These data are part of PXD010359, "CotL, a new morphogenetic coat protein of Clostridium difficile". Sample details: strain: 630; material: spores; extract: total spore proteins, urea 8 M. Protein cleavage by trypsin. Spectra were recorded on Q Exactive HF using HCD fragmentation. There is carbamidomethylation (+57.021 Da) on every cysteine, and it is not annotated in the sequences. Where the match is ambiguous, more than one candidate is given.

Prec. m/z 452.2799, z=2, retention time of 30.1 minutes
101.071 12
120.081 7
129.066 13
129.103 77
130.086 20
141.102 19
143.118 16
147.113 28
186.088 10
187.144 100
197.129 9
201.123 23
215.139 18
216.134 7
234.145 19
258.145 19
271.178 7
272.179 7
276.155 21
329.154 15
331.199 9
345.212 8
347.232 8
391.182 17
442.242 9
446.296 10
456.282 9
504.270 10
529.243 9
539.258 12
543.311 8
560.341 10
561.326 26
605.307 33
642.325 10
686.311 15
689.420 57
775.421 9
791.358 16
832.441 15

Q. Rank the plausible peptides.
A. TLKDVLSK (very high, 99%)

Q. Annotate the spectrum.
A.
- y1-H2O, 129.10
- y1-NH3, 130.09
- y1, 147.11
- a2, 187.14
- b2-H2O, 197.13
- internal LS, 201.12
- b2, 215.14
- y2-H2O, 216.13
- y2, 234.15
- y6++, 345.21
- y3, 347.23
- y4, 446.30
- internal LKDV, 456.28
- y5-H2O, 543.31
- y5, 561.33
- y6, 689.42
Probably mixed in: AGGLTIDEK (2+), giving b2 129.07, b3 186.09, y2 276.16, y3 391.18, y4 504.27, y7 775.42, y8 832.44